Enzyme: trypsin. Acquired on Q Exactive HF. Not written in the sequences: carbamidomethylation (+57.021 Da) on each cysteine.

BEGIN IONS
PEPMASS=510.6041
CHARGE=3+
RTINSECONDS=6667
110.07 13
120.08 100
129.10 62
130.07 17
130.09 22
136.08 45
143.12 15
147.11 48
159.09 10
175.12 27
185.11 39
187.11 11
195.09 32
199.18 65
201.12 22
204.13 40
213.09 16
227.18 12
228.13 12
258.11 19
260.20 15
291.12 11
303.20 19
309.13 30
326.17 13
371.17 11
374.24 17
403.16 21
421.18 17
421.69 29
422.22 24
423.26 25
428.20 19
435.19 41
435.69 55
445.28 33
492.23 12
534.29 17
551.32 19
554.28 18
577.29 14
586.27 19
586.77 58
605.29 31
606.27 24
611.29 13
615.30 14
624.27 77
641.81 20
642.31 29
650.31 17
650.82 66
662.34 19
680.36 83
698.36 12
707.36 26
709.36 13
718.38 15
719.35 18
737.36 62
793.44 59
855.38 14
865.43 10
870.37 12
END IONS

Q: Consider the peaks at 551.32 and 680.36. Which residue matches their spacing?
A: The gap comes to 129.04. The residue that fits is glutamate (E), residue mass 129.04.

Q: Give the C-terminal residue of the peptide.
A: Lysine (K).

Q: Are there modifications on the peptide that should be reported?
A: Negative.

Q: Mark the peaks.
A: H immonium 110.07; y(1)-H2O+ 129.10; y(1)-NH3+ 130.09; Y immonium 136.08; y(1)+ 147.11; b(2)+ 195.09; y(2)+ 260.20; b(3)-H2O+ 291.12; b(3)+ 309.13; b(4)+ 422.22; y(3)+ 423.26; y(4)-NH3+ 534.29; y(4)+ 551.32; b(10)++ 554.28; b(6)-H2O+ 606.27; b(6)+ 624.27; y(5)+ 680.36; a(7)+ 709.36; b(7)-H2O+ 719.35; b(7)+ 737.36; y(6)+ 793.44

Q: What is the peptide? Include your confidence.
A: {"GHNISDIIEQYLK": "99%"}

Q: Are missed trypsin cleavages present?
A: No missed sites.

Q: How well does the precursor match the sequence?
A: Theoretical m/z = 510.6035, thus error = +1.2 ppm.

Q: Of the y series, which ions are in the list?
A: y1, y2, y3, y4, y5 and y6.

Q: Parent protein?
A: Transcriptional regulator CtsR (BATR1942_19025, A0ABN3ZL18), residues 2 to 14.